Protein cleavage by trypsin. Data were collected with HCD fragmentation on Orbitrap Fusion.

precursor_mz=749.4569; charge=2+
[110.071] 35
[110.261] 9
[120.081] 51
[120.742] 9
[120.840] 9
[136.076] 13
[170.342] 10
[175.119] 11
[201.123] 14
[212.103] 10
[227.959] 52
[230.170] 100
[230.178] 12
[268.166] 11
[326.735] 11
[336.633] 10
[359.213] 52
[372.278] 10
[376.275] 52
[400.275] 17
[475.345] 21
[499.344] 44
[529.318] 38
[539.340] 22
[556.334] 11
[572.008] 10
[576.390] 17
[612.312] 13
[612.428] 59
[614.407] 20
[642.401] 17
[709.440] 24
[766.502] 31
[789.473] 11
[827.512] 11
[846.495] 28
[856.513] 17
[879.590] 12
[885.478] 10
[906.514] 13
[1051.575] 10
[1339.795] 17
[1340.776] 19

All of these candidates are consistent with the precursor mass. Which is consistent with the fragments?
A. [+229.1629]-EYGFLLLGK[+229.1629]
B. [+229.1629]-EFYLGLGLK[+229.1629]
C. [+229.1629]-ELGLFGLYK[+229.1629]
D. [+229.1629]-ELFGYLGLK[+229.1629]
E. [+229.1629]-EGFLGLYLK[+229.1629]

Candidate C.

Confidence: 99%
Labelled peaks:
376.28	y(1)
539.34	y(2)
709.44	y(4)
856.51	y(5)
359.21	b(1)
529.32	b(3)
642.40	b(4)
789.47	b(5)
846.50	b(6)
614.41	a(4)
120.08	imm(F)
136.08	imm(Y)
230.17	intact tag